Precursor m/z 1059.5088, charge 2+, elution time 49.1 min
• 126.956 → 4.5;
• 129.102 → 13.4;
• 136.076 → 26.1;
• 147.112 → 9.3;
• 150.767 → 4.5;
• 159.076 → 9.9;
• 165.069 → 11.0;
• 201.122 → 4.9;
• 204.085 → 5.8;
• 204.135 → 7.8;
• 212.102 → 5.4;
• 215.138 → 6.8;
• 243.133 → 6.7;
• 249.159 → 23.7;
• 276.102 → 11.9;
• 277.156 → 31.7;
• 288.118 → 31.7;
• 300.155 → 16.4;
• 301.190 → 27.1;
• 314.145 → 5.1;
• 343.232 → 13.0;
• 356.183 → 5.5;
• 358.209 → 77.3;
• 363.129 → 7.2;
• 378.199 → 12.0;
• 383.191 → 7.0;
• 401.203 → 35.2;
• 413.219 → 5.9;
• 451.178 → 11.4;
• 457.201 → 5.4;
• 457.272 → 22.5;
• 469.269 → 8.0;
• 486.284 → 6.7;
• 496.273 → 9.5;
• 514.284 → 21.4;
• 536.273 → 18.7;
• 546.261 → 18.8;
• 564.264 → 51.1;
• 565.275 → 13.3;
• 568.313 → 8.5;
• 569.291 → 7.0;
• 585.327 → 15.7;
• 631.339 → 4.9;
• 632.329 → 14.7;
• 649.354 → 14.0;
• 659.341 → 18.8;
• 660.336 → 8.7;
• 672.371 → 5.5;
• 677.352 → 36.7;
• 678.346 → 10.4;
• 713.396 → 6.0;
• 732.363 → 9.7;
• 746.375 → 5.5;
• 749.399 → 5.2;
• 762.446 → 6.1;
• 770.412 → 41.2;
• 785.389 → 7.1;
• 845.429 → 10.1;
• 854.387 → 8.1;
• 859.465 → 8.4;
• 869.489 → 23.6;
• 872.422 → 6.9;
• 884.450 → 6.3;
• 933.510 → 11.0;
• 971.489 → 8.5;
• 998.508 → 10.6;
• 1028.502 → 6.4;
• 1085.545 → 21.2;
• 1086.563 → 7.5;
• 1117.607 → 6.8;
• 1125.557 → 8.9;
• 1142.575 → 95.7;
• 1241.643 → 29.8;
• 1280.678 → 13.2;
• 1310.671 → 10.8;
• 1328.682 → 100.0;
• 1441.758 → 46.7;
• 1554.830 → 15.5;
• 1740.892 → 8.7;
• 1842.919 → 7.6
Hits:
* M(+15.99)QSSDSSVYAIGDVATFPVK | 90%
Elemental formula: C92H144N22O33S
Calculated mass: 2116.9987 Da
Precursor error: +2.1 ppm
Share of listed intensity explained: 11%
Measured neutral mass: 2117.003 Da
What each peak is: 129.10 is y1-H2O, 136.08 is imm. Y, 147.11 is y1, 212.10 is b2-CH4SO, 276.10 is b2, 343.23 is y3, 363.13 is b3, 632.33 is y12-NH3²⁺, 859.47 is y8-NH3, 933.51 is y9, 1117.61 is y11, 1280.68 is y12, 1842.92 is y18

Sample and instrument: The sample was taken from Arabidopsis thaliana. Enzymatic digestion was performed using trypsin. Note that the data were acquired on Orbitrap Exploris 480 with HCD fragmentation.